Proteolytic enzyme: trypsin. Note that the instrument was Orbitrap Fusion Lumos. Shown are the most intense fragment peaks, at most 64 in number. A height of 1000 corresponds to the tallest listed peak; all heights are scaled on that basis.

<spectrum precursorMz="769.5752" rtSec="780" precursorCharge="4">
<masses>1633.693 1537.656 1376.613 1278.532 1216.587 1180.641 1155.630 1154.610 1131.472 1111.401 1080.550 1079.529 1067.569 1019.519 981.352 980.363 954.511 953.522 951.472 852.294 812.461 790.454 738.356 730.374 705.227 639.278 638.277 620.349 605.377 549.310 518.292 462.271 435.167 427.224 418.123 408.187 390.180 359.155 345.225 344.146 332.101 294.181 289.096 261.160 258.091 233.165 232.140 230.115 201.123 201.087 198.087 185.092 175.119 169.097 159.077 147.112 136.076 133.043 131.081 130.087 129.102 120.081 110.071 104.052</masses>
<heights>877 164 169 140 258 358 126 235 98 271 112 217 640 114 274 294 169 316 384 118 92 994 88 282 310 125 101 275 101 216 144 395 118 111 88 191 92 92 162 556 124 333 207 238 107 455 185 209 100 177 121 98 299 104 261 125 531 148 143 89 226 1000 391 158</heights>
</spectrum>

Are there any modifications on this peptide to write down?
Yes, it is modified: carbamidomethylation on C2, carbamidomethylation on C13, carbamidomethylation on C14 and carbamidomethylation on C17.

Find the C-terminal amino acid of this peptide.
Arginine [R].

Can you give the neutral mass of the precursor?
3074.272 Da, calculated as (m/z − 1.00728) × 4.

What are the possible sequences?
{"YC(+57.02)EHDFQMLFAPC(+57.02)C(+57.02)HQC(+57.02)GEFIIGR": 0.99}

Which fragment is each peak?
{"Imm-M": 104.05, "Imm-H": 110.07, "Imm-F": 120.08, "Imm-C(cam)": 133.04, "Imm-Y": 136.08, "y(1)": 175.12, "y(2)": 232.14, "y(3)": 345.23, "int PC(+57.02)C(+57.02)": 418.12, "y(5)": 605.38, "b(5)": 705.23, "b(6)": 852.29, "y(8)": 951.47, "b(7)": 980.36, "y(9)": 1079.53, "b(8)": 1111.40, "y(10)": 1216.59, "y(11)": 1376.61, "y(13)": 1633.69}

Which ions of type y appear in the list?
y1, y2, y3, y5, y8, y9, y10, y11 and y13.

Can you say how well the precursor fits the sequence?
The error is -1.2 ppm relative to the theoretical m/z of 769.5761.

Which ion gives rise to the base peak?
m/z 120.081 is due to Imm-F, that is, the immonium ion of phenylalanine.